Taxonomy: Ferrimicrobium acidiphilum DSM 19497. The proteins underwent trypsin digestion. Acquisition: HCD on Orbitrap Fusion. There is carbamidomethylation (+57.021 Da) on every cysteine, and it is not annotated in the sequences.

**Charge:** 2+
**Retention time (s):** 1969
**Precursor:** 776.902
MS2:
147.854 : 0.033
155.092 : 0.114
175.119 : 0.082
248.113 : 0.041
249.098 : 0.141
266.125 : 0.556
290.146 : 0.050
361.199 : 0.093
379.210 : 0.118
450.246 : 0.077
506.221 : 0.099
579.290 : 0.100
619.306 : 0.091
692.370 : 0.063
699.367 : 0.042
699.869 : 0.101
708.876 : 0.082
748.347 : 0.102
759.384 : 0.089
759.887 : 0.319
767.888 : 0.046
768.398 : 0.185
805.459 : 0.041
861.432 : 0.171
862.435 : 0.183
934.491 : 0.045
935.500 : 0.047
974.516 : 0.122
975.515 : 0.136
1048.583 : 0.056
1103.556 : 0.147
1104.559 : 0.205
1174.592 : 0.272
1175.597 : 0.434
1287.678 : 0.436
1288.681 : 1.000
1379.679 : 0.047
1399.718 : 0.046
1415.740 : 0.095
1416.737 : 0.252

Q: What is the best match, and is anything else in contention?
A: HQLAEILEISEDR
Estimated confidence: high, 99%
Runners-up: -

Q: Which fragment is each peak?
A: 175.119 y1+, 248.113 b2-H2O+, 249.098 b2-NH3+, 266.125 b2+, 290.146 y2+, 361.199 b3-H2O+, 379.210 b3+, 450.246 b4+, 506.221 y4+, 579.290 b5+, 619.306 y5+, 692.370 b6+, 699.367 y12-H2O++, 748.347 y6+, 805.459 b7+, 861.432 y7+, 862.435 y7+ M+1, 934.491 b8+, 935.500 b8+ M+1, 974.516 y8+, 975.515 y8+ M+1, 1103.556 y9+, 1174.592 y10+, 1287.678 y11+, 1415.740 y12+

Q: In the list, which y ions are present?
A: y1, y2, y4, y5, y6, y7, y8, y9, y10, y11 and y12.

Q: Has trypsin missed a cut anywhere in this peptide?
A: It has none.

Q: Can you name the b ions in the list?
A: b2, b3, b4, b5, b6, b7 and b8.

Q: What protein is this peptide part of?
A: Acyl carrier protein (acpP1, A0A0D8FWQ1), residues 16 to 28.